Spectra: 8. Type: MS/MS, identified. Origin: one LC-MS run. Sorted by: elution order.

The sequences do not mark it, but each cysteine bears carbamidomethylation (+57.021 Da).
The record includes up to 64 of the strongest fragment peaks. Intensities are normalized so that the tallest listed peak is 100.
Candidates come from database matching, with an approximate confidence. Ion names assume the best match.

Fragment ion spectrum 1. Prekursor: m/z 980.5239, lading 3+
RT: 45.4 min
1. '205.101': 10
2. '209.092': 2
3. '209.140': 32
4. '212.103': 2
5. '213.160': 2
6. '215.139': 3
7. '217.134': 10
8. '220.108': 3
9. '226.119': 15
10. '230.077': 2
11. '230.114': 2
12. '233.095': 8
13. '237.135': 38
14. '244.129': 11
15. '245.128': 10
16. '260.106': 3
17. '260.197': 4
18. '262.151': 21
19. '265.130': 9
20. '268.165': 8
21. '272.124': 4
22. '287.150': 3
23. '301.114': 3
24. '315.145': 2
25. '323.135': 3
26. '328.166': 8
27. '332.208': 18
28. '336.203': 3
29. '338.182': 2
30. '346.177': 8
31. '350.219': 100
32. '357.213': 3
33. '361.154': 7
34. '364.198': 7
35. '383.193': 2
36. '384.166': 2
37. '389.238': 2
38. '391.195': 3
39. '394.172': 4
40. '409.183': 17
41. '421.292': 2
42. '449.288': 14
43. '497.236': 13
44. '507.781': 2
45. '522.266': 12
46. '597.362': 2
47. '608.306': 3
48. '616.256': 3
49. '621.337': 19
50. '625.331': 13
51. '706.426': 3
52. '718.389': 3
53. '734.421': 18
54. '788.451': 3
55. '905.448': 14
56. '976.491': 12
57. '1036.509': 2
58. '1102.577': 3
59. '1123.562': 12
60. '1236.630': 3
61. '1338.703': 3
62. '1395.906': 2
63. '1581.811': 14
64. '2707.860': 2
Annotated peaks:
mz,ion
262.15,y2
391.20,y3
905.45,y8
976.49,y9
1123.56,y10
1581.81,y14
213.16,b2
350.22,b3
449.29,b4
621.34,b6
734.42,b7
244.13,y4-NH3(2+)
332.21,b3-H2O
421.29,a4
706.43,a7
209.14,VH-CO internal
215.14,TL internal
217.13,PF-CO internal
230.08,ND internal
237.14,VH internal
245.13,PF internal
260.11,AGM internal
268.17,PVA internal
272.12,VGD internal
301.11,AND internal
328.17,PFT-H2O internal
336.20,VHV internal
346.18,PFT internal
383.19,GDIP internal
409.18,HVGD internal
497.24,PVAND internal
625.33,PVANDK internal
Best candidate: IVHVGDIPVANDKPFTLFAGMNVLESR
Confidence: very likely
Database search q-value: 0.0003 | Protein match: 2-dehydro-3-deoxyphosphooctonate aldolase (kdsA, A0AAW4AWW9)

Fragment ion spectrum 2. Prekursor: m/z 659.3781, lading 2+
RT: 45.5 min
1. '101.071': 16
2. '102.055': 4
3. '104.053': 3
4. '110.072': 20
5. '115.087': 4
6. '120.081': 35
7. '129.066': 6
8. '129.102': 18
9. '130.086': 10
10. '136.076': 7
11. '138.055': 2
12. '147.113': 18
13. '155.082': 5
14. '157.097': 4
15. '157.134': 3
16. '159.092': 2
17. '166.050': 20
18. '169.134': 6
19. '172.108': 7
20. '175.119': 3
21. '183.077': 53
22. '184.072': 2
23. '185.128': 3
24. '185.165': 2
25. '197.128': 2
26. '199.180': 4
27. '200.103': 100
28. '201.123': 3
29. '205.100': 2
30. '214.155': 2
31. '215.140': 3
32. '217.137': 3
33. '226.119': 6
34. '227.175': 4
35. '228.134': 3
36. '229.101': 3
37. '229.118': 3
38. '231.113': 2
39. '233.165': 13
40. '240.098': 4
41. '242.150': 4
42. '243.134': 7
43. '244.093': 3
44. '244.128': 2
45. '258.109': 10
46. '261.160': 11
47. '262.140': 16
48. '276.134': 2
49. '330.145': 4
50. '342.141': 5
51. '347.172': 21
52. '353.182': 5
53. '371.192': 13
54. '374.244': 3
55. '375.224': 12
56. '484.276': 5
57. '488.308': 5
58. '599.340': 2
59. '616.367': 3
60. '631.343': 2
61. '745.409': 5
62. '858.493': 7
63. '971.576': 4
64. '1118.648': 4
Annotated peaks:
mz,ion
147.11,y1
262.14,y2
375.22,y3
488.31,y4
616.37,y5
745.41,y6
858.49,y7
971.58,y8
1118.65,y9
200.10,b2
347.17,b3
129.10,y1-H2O
130.09,y1-NH3
244.13,y2-H2O
599.34,y5-NH3
183.08,b2-NH3
330.15,b3-NH3
172.11,a2
199.18,LL-CO internal
201.12,LD-CO internal
214.16,QI-CO internal
215.14,LE-CO internal
227.18,LL internal
229.12,LD internal
233.17,FL-CO internal
240.10,EQ-H2O internal
242.15,QI internal
243.13,LE internal
258.11,EQ internal
261.16,FL internal
276.13,QF internal
353.18,LEQ-H2O internal
371.19,LEQ internal
374.24,FLL internal
484.28,LLEQ internal
101.07,imm(Q)
102.06,imm(E)
120.08,imm(F)
Best candidate: AQFLLEQILDK
Confidence: near certain
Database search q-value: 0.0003 | Protein match: Pyruvate dehydrogenase E1 component (aceE, A0A289G9Q7)

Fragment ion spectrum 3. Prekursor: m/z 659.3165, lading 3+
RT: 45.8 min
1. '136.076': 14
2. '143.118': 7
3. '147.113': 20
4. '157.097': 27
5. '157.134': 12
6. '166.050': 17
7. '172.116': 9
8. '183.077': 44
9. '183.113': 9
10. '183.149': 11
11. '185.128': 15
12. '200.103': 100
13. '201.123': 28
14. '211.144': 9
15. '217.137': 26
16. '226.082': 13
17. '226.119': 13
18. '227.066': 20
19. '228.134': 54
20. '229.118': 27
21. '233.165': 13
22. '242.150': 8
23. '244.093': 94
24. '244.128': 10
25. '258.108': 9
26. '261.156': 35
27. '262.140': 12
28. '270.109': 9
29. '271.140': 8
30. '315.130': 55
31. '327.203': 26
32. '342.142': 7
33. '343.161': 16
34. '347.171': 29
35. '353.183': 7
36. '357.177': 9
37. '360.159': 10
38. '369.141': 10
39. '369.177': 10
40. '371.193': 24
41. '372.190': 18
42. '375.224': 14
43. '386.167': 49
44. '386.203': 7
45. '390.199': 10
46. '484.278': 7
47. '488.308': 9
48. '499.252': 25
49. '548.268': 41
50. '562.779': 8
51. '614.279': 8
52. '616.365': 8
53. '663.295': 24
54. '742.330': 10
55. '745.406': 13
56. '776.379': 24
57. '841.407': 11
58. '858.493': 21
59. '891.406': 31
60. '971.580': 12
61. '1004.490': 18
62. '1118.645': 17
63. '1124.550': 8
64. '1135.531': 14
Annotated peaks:
mz,ion
147.11,y1
261.16,y2
390.20,y3
548.27,y5
663.30,y6
776.38,y7
891.41,y8
1004.49,y9
1135.53,y10
244.09,b2
315.13,b3
386.17,b4
499.25,b5
614.28,b6
742.33,b7
841.41,b8
244.13,y2-NH3
372.19,y3-H2O
226.08,b2-H2O
227.07,b2-NH3
369.14,b4-NH3
157.13,AI-CO internal
185.13,AI internal
201.12,ID-CO internal
228.13,QV internal
229.12,ID internal
271.14,QAA internal
343.16,DQV internal
357.18,IDQ internal
360.16,MID internal
371.19,AAID internal
Best candidate: DQAAIDQVMIDLDGTENK
Confidence: near certain
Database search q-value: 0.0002 | Protein match: Enolase (eno, A0A191W6B1)
Likely co-fragmented peptide: AQFLLEQILDK, charge 2, m/z 659.38; its peaks: b2 200.10, y2 262.14, b3 347.17, y3 375.22, y4 488.31, y5 616.37, y6 745.41, y7 858.49, y8 971.58, y9 1118.65

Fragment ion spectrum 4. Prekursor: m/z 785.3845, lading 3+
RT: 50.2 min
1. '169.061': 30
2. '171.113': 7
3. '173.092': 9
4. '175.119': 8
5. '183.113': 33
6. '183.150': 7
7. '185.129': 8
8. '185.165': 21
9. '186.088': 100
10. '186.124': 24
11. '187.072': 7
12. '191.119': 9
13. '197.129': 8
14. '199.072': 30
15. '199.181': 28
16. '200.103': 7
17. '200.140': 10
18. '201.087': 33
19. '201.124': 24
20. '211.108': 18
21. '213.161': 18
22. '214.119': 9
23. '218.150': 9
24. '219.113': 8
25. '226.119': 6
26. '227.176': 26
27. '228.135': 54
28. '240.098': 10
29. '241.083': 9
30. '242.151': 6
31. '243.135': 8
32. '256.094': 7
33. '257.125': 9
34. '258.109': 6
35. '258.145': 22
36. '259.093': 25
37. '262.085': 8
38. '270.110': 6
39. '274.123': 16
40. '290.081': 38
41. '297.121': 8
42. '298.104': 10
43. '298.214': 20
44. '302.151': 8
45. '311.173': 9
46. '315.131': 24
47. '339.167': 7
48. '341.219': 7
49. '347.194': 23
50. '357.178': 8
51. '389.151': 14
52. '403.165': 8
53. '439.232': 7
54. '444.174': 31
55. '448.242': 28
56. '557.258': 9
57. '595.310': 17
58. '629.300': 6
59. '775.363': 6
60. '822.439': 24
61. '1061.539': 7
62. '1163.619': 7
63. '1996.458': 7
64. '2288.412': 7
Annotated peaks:
mz,ion
347.19,y3
448.24,y4
595.31,y5
822.44,y8
186.09,b2
315.13,b3
444.17,b4
557.26,b5
775.36,b7
258.15,y2-H2O
1061.54,y10-NH3
169.06,b2-NH3
297.12,b3-H2O
298.10,b3-NH3
228.14,GGI internal
339.17,EVQ-H2O internal
357.18,EVQ internal
389.15,CEV internal
403.17,LCE internal
Best candidate: NAEEIAFLCEVQQGGIFTAEK
Confidence: very likely
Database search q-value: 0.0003 | Protein match: Protein-export protein SecB (secB, A0A191W6Q2)

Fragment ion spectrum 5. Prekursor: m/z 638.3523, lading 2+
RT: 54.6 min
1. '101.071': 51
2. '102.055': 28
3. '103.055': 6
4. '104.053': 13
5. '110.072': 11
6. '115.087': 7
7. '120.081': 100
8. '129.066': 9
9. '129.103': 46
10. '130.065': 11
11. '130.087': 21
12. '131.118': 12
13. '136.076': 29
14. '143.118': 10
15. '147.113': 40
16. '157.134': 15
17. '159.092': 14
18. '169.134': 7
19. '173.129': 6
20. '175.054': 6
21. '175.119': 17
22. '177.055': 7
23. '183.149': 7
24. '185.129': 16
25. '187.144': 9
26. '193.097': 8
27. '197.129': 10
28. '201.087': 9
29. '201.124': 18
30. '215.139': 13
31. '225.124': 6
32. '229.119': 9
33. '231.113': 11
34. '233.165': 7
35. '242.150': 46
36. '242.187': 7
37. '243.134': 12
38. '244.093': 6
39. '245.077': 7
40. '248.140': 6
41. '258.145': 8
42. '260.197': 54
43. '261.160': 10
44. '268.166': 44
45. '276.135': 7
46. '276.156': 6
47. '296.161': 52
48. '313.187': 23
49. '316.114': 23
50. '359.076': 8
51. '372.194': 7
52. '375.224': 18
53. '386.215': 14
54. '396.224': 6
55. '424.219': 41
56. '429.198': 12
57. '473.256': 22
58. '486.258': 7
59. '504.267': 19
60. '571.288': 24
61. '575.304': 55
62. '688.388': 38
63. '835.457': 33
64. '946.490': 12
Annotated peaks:
mz,ion
147.11,y1
260.20,y2
375.22,y3
504.27,y4
575.30,y5
688.39,y6
835.46,y7
313.19,b3
129.10,y1-H2O
130.09,y1-NH3
242.19,y2-H2O
486.26,y4-H2O
946.49,y8-NH3
473.26,y8-H2O(2+)
296.16,b3-NH3
424.22,b4-NH3
571.29,b5-NH3
101.07,a1
157.13,AI-CO internal
185.13,AI internal
201.09,AE internal
201.12,DL-CO internal
229.12,DL internal
233.17,FL-CO internal
242.15,IQ internal
245.08,ED internal
248.14,QF-CO internal
261.16,FL internal
276.14,QF internal
316.11,AED internal
429.20,LAED internal
102.06,imm(E)
120.08,imm(F)
Best candidate: QAIQFLAEDLK
Confidence: very likely
Runners-up: QIAQFLAEDLK (long shot)
Two adjacent residues could be the other way round.
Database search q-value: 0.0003

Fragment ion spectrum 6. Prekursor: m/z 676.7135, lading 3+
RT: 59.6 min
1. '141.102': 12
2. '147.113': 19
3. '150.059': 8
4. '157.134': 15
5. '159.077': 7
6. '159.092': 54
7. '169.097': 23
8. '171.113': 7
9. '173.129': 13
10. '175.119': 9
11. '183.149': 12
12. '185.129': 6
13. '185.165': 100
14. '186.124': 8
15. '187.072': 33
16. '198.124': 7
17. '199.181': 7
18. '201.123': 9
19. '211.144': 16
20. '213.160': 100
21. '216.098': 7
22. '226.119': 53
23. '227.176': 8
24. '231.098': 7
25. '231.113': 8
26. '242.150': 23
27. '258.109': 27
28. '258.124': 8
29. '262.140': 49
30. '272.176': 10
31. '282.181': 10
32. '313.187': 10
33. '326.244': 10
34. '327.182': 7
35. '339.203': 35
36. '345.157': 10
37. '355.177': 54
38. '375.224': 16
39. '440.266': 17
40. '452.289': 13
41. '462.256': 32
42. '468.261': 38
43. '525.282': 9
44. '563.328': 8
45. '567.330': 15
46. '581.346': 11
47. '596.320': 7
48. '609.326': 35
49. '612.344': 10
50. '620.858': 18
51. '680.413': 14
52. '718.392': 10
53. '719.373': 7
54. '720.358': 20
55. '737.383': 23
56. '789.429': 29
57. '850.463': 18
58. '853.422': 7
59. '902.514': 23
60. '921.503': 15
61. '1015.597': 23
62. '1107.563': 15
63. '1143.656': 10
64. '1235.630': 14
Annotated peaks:
mz,ion
147.11,y1
262.14,y2
375.22,y3
462.26,y4
609.33,y5
737.38,y6
850.46,y7
921.50,y8
1107.56,y10
1235.63,y12
213.16,b2
326.24,b3
680.41,b6
719.37,y6-H2O
720.36,y6-NH3
185.17,a2
141.10,PA-CO internal
157.13,AI-CO internal
159.08,GE-CO internal
169.10,PA internal
171.11,LG internal
173.13,SI-CO internal
183.15,LP-CO internal
185.13,AI internal
187.07,GE internal
201.12,SI internal
211.14,LP internal
242.15,IQ internal
258.11,AGE internal
258.12,AW internal
282.18,LPA internal
313.19,AIQ internal
355.18,PAW internal
468.26,LPAW internal
525.28,PAWLG internal
596.32,PAWLGA internal
159.09,imm(W)
Best candidate: LVLPAWLGAGEAIQFSIDK
Confidence: near certain
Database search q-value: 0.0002 | Protein match: Phosphoenolpyruvate carboxylase (ppc, A0AAW4BCB9)

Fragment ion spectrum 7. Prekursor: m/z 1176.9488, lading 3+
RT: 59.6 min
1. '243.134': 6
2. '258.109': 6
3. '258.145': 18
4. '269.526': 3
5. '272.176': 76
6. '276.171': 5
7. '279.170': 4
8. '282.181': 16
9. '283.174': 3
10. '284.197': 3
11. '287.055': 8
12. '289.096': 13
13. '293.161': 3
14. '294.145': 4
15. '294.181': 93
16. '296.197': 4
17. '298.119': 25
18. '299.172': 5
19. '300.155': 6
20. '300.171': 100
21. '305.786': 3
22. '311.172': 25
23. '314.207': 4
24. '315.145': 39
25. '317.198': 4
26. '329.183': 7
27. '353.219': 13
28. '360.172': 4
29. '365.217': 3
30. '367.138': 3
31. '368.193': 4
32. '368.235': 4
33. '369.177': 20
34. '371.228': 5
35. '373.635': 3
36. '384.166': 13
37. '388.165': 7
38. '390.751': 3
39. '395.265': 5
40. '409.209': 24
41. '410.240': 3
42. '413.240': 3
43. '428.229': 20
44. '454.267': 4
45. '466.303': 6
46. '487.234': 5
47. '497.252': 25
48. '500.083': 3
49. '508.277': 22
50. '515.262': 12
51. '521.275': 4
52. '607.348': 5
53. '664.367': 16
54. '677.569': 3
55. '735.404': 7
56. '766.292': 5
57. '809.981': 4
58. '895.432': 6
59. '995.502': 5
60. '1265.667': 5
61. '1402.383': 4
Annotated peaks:
mz,ion
294.18,y2
409.21,y3
508.28,y4
607.35,y5
664.37,y6
735.40,y7
895.43,y8
1265.67,y12
300.17,b2
428.23,b3
515.26,b4
276.17,y2-H2O
497.25,b4-H2O
272.18,a2
243.13,LE internal
258.11,EQ internal
258.15,SLG internal
282.18,PAL internal
284.20,LGL internal
289.10,CAG internal
300.16,GLE internal
311.17,QSL-H2O internal
315.15,WQ internal
329.18,QSL internal
371.23,SLGL internal
388.17,VCAG internal
395.27,PALL internal
410.24,QPAL internal
413.24,LGLE internal
466.30,PALLA internal
Best candidate: LWQSLGLEQPALLAGHSLGEYSALVCAGVVDFK
Confidence: very likely
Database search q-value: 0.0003 | Protein match: Malonyl CoA-acyl carrier protein transacylase (fabD, A0A1Q1KLJ5)

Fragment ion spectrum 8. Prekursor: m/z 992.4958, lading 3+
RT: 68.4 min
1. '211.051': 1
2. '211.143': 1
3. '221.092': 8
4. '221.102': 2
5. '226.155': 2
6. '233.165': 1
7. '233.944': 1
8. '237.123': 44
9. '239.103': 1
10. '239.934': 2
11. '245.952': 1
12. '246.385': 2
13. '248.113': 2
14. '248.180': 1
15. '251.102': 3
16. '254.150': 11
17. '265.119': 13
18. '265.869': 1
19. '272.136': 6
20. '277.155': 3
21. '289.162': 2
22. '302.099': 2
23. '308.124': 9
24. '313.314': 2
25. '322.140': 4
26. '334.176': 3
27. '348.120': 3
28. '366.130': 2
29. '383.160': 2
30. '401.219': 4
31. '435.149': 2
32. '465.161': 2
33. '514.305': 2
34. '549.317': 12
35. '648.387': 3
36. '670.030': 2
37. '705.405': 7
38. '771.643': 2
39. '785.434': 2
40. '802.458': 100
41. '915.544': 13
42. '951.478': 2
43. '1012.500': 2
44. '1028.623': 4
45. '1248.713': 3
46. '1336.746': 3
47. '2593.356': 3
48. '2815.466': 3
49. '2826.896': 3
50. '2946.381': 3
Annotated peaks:
mz,ion
289.16,y2
549.32,y4
648.39,y5
705.41,y6
802.46,y7
915.54,y8
1028.62,y9
1248.71,y11
265.12,b2
322.14,b3
272.14,y2-NH3
785.43,y7-NH3
237.12,a2
211.14,IP internal
221.09,YG internal
251.10,YS internal
254.15,PGV internal
277.16,YL internal
302.10,GED internal
308.12,YSG internal
334.18,GYL internal
348.12,SDY-H2O internal
366.13,SDY internal
401.22,PGVF internal
465.16,YGED internal
514.31,PGVFL internal
Best candidate: TYGEDALQHFLSDYSGYLIPGVFLNR
Confidence: very likely
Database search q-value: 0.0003

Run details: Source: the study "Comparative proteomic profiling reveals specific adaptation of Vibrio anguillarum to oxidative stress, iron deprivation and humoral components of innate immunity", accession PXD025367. In terms of species, the sample is from Vibrio anguillarum. Digestion protease: trypsin. Setup: Q Exactive, HCD.